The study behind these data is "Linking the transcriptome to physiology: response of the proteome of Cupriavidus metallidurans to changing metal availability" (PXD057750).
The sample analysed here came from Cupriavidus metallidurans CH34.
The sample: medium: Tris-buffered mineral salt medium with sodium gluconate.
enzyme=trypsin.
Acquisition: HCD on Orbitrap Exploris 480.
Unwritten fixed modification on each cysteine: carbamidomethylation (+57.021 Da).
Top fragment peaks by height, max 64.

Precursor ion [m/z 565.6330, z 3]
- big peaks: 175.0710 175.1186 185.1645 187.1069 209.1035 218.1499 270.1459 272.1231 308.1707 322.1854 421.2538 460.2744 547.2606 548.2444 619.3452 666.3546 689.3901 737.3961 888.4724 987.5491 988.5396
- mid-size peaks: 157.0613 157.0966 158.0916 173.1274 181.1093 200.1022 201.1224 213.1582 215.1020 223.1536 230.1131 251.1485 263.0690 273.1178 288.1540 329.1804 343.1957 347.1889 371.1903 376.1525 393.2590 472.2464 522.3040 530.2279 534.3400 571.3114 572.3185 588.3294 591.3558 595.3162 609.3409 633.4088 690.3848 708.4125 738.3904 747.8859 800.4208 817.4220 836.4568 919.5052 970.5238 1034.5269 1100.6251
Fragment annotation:
175.1186 y1+
522.3040 y4+
609.3409 y5+
666.3546 y6+
737.3961 y7+
836.4568 y8+
157.0966 b2+
272.1231 b3+
371.1903 b4+
158.0916 y1-NH3+
1034.5269 y10-CH4SO+
343.1957 a4+
376.1525 internal LDM(ox)
Best hit: GVDVILDM(ox)VAGSYLAR
Confidence in the match: 99%
Next best: none
Modified residues: oxidation on M8
Calculated mass: 1693.8709 Da
Bonds covered: 9 of 15
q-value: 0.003
Organism: Cupriavidus metallidurans
Order taken from the database: G1-V2, I5-M8, Y13-A15
Likely also present: SSLVAHLVAQTQLEAK [z=3] - b2+ 175.0710, y2+ 218.1499, b3+ 288.1540, y3+ 347.1889, y4+ 460.2744, y5+ 588.3294, b6+ 595.3162, y8+ 888.4724, y9+ 987.5491, y10+ 1100.6251